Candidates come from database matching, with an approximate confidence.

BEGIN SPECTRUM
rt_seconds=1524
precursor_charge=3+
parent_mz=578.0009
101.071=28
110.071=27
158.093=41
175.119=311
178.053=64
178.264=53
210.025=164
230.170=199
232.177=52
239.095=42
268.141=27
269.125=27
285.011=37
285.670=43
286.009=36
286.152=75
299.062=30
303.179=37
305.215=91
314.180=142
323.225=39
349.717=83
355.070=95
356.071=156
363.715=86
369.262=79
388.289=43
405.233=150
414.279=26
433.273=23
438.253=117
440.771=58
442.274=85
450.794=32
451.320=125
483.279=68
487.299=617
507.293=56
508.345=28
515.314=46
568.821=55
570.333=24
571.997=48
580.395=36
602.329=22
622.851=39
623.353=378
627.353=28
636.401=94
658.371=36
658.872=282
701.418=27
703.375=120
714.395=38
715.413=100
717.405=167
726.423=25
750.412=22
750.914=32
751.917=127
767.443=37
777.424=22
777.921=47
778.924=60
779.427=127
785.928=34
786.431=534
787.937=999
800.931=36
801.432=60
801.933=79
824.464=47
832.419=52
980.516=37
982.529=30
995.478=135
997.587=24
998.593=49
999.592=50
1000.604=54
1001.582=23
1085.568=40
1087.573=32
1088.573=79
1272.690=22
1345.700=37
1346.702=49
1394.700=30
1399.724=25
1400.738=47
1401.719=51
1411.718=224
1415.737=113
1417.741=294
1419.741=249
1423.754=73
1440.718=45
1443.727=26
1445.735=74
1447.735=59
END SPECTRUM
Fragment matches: 101.071 immonium Q; 158.093 y(1)-NH3; 175.119 y(1); 286.152 y(2)-NH3; 303.179 y(2); 305.215 cleaved tag; 369.262 b(1)++; 450.794 b(2)++; 487.299 y(4); 515.314 b(3)++; 571.997 parent-H2O+++; 602.329 y(5); 623.353 b(5)++; 658.872 b(6)++; 703.375 y(6); 715.413 b(7)++; 832.419 y(7); 995.478 y(8)
Potential peptides: {"[TMTpro]-K[TMTpro]YETDAIQR": "99%"}
Molecular formula: C64[13C]14H128N16[15N]4O23
Matched intensity: 27%
Bond coverage: 8 of 8
Termini: one end was not made by the enzyme

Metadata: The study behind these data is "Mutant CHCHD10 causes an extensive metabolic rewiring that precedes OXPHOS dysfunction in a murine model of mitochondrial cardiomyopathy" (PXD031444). organism=Mus musculus. Recorded for this sample: material: heart. The digest was prepared with trypsin. MS2 spectra: HCD, acquired on Orbitrap Fusion Lumos.